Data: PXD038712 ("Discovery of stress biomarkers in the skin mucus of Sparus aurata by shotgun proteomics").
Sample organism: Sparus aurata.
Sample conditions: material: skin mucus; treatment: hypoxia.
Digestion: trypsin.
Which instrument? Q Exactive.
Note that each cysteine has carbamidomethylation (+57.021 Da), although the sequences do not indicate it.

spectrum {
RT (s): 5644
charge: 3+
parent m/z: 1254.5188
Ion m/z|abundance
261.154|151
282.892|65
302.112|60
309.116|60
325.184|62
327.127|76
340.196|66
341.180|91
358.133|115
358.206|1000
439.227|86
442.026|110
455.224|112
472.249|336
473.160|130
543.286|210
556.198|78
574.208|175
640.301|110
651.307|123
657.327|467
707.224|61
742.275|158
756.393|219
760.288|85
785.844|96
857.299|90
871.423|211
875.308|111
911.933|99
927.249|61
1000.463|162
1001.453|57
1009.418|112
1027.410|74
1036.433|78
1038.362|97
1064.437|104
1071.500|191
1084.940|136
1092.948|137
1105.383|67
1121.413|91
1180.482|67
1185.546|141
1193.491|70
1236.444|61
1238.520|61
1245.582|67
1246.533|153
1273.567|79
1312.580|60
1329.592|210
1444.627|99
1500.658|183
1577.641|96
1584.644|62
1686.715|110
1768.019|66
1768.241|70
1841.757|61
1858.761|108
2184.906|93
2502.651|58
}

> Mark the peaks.
261.154	y2+
358.206	y3+
472.249	y4+
543.286	y5+
657.327	y6+
756.393	y7+
871.423	y8+
1000.463	y9+
1071.500	y10+
1185.546	y11+
1329.592	y13+
1500.658	y15+
1686.715	y17+
1858.761	y19+
1064.437	y22++
2184.906	y23+
1092.948	y23++
358.133	b3+
473.160	b4+
574.208	b5+
760.288	b6+
875.308	b7+
1577.641	b13+
340.196	y3-H2O+
341.180	y3-NH3+
455.224	y4-NH3+
640.301	y6-NH3+
1312.580	y13-NH3+
1841.757	y19-NH3+
1027.410	y21-NH3++
1246.533	y26-NH3++
556.198	b5-H2O+
742.275	b6-H2O+
857.299	b7-H2O+
1121.413	b9-H2O+
1236.444	b10-NH3+
302.112	int WD
325.184	int PNL
327.127	int GGPD
439.227	int NPNL

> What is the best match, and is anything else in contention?
#1 NDQDTWDYTNPNLGGPDGDADGNGSNAEDVNANPNK [0.99]

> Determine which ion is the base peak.
That's y3+ at m/z 358.206, in other words the last 3 residues (PNK), charge 1+.

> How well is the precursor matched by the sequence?
The calculated m/z is 1254.5200, so the error is -1.0 ppm.